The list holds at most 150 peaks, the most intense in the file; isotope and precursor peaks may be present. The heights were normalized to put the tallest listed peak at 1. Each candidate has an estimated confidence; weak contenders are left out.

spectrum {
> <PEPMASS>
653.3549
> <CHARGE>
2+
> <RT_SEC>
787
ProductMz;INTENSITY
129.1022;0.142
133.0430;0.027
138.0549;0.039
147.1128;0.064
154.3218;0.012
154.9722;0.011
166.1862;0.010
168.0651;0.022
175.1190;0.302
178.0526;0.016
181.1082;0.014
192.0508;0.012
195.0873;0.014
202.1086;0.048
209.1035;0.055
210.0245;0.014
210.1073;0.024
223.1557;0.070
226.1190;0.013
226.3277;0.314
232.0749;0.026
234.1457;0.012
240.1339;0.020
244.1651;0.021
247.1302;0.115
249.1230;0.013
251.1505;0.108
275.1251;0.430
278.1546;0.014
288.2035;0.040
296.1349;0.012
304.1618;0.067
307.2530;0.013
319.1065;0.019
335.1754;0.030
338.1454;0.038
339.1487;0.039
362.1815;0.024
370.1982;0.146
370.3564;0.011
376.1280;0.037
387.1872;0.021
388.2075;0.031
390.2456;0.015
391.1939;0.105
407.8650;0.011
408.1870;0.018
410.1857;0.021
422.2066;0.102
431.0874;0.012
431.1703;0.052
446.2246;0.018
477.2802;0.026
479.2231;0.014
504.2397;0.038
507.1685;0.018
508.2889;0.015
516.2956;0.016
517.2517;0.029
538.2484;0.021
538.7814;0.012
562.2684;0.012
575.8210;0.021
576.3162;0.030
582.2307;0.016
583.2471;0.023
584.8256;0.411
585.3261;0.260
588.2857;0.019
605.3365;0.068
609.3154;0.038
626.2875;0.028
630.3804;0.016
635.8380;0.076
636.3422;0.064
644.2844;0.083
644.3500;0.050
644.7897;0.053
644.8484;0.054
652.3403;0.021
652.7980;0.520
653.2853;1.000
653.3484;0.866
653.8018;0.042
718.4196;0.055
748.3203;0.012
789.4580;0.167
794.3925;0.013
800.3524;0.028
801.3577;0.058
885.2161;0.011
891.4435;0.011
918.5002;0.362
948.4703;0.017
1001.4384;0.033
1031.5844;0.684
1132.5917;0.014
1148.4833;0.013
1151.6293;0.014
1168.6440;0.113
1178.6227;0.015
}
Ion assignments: 175.1190 [y1], 390.2456 [y3], 477.2802 [y4], 605.3365 [y5], 718.4196 [y6], 789.4580 [y7], 918.5002 [y8], 1031.5844 [y9], 516.2956 [y9++], 1168.6440 [y10], 584.8256 [y10++], 275.1251 [b2], 388.2075 [b3], 517.2517 [b4], 588.2857 [b5], 575.8210 [y10-H2O++], 576.3162 [y10-NH3++], 370.1982 [b3-H2O], 247.1302 [a2], 644.3500 [parent-H2O++], 223.1557 [int(HL-CO)], 251.1505 [int(HL)], 585.3261 [y10++ iso1], 644.8484 [parent-H2O++ iso1]
Possible peptides: {"HHLEALQSSKR": "99%"}
Backbone bonds with an ion: 9 of 10
Observed mass: 1304.695 Da
Stretches of unproven order: S9-K10

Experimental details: The sample analysed here came from Rattus norvegicus. Proteolytic enzyme: trypsin. The instrument was Orbitrap Exploris 480.